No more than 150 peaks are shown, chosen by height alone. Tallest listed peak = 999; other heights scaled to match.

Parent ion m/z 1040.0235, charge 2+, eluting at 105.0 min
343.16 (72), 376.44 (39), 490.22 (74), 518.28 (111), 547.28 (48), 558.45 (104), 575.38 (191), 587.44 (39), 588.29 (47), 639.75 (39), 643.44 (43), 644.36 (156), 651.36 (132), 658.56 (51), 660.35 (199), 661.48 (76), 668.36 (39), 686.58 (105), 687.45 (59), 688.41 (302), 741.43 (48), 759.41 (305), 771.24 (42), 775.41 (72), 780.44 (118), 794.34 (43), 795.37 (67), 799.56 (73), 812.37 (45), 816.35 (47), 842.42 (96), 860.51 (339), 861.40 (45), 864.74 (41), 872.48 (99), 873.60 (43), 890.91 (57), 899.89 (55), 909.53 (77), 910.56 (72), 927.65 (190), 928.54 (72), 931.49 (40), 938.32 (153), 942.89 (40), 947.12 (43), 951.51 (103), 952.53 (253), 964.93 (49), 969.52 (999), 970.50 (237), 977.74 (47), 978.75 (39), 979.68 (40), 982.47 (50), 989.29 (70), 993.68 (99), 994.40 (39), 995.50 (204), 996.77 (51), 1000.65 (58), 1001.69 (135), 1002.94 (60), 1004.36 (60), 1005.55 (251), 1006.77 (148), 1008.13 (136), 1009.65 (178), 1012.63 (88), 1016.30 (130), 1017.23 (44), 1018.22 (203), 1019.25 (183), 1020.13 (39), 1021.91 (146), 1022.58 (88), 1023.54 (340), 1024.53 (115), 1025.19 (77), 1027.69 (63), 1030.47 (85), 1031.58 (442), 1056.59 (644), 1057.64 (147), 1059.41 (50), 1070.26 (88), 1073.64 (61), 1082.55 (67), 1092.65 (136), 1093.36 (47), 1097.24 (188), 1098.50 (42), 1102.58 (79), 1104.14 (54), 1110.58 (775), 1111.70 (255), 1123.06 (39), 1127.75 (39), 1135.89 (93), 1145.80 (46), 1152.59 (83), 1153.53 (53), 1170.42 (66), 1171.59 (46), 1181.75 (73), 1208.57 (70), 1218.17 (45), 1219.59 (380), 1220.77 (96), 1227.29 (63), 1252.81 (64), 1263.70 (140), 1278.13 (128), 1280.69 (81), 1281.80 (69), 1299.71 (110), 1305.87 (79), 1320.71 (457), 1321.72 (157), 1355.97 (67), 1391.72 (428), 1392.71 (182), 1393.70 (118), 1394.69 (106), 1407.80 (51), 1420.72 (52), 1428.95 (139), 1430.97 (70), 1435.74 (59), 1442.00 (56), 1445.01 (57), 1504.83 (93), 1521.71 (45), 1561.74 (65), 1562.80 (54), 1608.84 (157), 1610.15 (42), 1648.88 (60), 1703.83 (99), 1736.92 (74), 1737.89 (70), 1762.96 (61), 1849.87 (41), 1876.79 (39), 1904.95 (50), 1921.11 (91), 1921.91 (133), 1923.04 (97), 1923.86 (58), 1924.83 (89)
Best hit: (tmt)-SNSGLATYSPPMGPVSER 0.99
Modified residues: a TMT 6/10/11-plex tag on the N-terminus; Monoisotopic mass: 2078.0305 Da; Error: +0.9 ppm; Intensity explained: 50%; Backbone bonds with an ion: 14 of 17; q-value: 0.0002; From protein: Neurofibromin (NF1, P21359); Position in protein: 856-873; Order not fixed by the main ion series: P14-E17
Matched peaks:
ion	m/z
b_3+	518.28
a_4+	547.28
b_4-NH3+	558.45
b_4+	575.38
y_5+	587.44
y_6+	644.36
a_5+	660.35
b_5+	688.41
b_6-H2O+	741.43
b_6+	759.41
y_7+	775.41
b_7-H2O+	842.42
b_7+	860.51
b_7+ M+1	861.40
y_8+	872.48
y_8+ M+1	873.60
y_9-H2O+	951.51
y_9-NH3+	952.53
y_9+	969.52
y_9+ M+1	970.50
a_8+	995.50
b_8-H2O+	1005.55
b_8+	1023.54
b_8+ M+1	1024.53
y_10+	1056.59
y_10+ M+1	1057.64
a_9+	1082.55
b_9-H2O+	1092.65
b_9+	1110.58
b_9+ M+1	1111.70
y_11+	1219.59
y_11+ M+1	1220.77
y_12+	1320.71
y_12+ M+1	1321.72
y_13+	1391.72
y_13+ M+1	1392.71
b_12+	1435.74
y_14+	1504.83
y_16+	1648.88
y_17+	1762.96
b_17+	1904.95

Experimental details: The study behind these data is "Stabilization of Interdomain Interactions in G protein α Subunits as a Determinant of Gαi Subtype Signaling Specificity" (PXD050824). Taxonomy: Homo sapiens. On-bead tryptic digestion of proximity-labeled proteins, TMT 11-plex labeling, high-pH reversed-phase fractionation into eight fractions; nanoLC C18 50 cm, Orbitrap Fusion with multinotch SPS-MS3 quantitation. The digesting enzyme was trypsin. Mass spectrometer Orbitrap Fusion, fragmentation CID. The fragment scans are low resolution (about ±0.5 m/z).